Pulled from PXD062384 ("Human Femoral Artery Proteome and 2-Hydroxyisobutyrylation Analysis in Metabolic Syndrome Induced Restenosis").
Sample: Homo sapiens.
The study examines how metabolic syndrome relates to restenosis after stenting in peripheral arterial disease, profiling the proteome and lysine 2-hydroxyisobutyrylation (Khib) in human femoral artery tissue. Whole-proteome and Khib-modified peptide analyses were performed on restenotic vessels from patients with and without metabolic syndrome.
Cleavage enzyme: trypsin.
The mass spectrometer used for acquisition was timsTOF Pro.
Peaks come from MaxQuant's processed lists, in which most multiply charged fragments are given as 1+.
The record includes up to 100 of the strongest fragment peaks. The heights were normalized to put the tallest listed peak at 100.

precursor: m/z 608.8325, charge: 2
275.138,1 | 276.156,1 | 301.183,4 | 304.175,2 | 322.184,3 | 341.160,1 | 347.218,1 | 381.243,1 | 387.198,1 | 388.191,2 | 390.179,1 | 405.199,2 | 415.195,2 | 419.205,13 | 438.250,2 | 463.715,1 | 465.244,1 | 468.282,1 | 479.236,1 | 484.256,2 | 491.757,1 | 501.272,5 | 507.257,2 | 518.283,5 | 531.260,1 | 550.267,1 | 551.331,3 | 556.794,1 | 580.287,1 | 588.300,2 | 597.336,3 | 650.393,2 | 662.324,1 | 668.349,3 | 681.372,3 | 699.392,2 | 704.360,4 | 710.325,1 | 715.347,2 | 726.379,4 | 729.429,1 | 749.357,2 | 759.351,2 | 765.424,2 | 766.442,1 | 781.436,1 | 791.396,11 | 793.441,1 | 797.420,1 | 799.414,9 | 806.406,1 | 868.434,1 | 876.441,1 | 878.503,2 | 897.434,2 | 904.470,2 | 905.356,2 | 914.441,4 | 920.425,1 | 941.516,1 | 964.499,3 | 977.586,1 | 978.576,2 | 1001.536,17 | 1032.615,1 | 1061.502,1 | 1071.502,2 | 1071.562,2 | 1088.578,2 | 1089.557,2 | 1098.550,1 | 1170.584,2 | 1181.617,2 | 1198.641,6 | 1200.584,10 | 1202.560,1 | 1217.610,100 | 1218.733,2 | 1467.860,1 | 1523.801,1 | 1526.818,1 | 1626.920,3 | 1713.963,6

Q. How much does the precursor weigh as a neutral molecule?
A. 1215.650 Da, where the mass equals 2 times (m/z − 1.00728).

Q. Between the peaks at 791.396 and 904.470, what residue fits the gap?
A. The peaks are 113.074 apart, matching leucine or isoleucine (L/I) with residue mass 113.084.

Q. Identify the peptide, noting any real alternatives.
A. KSPLSWIEEK (near certain, 99%)

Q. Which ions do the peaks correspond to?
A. [(276.156, "y2"), (387.198, "y6-H2O++"), (405.199, "y3"), (501.272, "y8++"), (518.283, "y4"), (681.372, "b6-H2O"), (699.392, "b6"), (704.360, "y5"), (791.396, "y6"), (904.470, "y7"), (941.516, "b8"), (1001.536, "y8"), (1088.578, "y9")]

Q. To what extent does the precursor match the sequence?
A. That is an error of +0.4 ppm, since the calculated m/z is 608.8322.

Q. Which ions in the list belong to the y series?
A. y2, y3, y4, y5, y6, y7, y8 and y9.

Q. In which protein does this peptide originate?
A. Biliverdin reductase A (BLVRA, P53004), residues 210 to 219.

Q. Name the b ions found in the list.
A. b6 and b8.